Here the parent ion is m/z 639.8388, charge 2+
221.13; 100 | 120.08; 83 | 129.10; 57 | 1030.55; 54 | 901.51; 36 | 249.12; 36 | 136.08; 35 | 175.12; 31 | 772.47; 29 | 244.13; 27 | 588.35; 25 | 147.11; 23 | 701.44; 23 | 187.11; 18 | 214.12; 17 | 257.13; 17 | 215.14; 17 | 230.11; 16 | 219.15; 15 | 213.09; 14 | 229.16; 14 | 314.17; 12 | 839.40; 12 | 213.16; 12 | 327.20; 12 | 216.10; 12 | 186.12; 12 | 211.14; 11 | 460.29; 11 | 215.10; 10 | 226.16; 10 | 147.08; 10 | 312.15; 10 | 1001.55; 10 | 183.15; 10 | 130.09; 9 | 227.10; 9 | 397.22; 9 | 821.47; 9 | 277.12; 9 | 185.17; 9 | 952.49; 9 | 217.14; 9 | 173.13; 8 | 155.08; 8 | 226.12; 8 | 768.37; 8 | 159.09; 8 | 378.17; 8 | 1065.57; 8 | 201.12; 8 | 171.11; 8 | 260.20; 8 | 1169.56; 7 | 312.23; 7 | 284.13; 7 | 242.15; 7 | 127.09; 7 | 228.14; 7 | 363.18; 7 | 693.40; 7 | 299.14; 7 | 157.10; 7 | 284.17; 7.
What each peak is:
- 175.12: y1
- 460.29: y4
- 588.35: y5
- 701.44: y6
- 772.47: y7
- 901.51: y8
- 1030.55: y9
- 249.12: b2
- 378.17: b3
- 221.13: a2
- 230.11: int. QT
- 242.15: int. IQ
- 277.12: int. FE
- 314.17: int. EAI
- 120.08: F immonium
Call: TFEEAIQTAIR
Posterior probability: 99%
Molecular formula: C56H91N15O19 | Calculated mass: 1277.6616 Da | Matched intensity: 45% | Bonds covered: 7 of 10 | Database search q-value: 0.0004 | Observed mass: 1277.663 Da

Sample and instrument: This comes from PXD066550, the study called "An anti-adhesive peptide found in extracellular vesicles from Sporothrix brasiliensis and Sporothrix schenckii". The sample was obtained from Sporothrix sp. Enzyme used for proteolysis: trypsin. Peptides were fragmented with HCD and the spectra were recorded on Orbitrap Exploris 480.